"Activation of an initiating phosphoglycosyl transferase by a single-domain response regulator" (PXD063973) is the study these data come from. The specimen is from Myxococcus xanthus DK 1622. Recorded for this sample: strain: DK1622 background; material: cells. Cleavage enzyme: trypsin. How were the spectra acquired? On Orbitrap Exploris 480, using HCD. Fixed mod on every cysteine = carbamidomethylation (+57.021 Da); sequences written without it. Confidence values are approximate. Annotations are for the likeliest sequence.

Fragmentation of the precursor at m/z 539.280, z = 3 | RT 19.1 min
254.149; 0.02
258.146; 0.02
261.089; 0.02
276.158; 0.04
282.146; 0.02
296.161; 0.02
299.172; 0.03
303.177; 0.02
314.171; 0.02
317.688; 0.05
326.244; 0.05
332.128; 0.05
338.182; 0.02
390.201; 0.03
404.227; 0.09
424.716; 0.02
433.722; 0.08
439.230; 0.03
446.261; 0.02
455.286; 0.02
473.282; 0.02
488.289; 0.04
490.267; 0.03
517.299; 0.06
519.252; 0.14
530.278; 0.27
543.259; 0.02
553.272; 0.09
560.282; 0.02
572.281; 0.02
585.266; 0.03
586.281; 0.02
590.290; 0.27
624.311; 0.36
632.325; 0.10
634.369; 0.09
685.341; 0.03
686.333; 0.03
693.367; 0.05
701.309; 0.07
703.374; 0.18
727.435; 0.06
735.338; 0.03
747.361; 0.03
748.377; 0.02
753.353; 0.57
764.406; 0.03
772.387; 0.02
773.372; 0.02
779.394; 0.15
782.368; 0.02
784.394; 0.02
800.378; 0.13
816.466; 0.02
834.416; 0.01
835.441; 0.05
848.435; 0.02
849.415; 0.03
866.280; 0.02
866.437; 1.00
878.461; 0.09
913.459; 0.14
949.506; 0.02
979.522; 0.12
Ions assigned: y3+ = 303.177, y4+ = 404.227, y5+ = 519.252, y6+ = 590.290, y7+ = 703.374, y8+ = 816.466, b6+ = 586.281, b7+ = 701.309, b8+ = 800.378, b9+ = 913.459, y6-H2O+ = 572.281, b8-H2O+ = 782.368, a8+ = 772.387, int(VII) = 326.244
Rank 1: AKEEGADVIIADTAGR
Conf.: 0.65
Alternative assignments: AKEEGADVLIADTAGR, probability 0.30
Leucine and isoleucine cannot be told apart here.
Measured neutral mass: 1614.818 Da